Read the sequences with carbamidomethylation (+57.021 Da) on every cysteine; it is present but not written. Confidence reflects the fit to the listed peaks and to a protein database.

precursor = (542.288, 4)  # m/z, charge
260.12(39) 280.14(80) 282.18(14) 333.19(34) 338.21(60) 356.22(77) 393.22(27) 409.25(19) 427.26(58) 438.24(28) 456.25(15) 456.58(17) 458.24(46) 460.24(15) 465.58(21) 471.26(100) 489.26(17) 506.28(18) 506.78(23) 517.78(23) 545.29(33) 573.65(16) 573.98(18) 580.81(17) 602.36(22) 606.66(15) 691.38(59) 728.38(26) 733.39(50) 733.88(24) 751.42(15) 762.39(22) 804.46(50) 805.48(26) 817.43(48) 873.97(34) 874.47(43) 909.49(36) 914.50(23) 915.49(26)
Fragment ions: y10 909.49; b10^2 580.81; b12^3 465.58; b13^2 733.39; b13^3 489.26; b15^2 817.43; b15^3 545.29; b16^2 873.97; b17^3 606.66; y3-18 260.12; internal PAI 282.18; internal LIE-18 338.21; internal LIE 356.22; b16^2 M+1 874.47
Assignment: RKDGQYGLIEPHAPAIAATGT
Match probability: 90%
Elemental formula: C95H152N28O30 | Theoretical neutral mass: 2165.1229 Da | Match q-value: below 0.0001

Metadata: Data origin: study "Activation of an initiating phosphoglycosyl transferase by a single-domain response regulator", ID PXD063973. This one is from Myxococcus xanthus DK 1622. The digesting enzyme was trypsin. Acquisition: HCD on Orbitrap Exploris 480.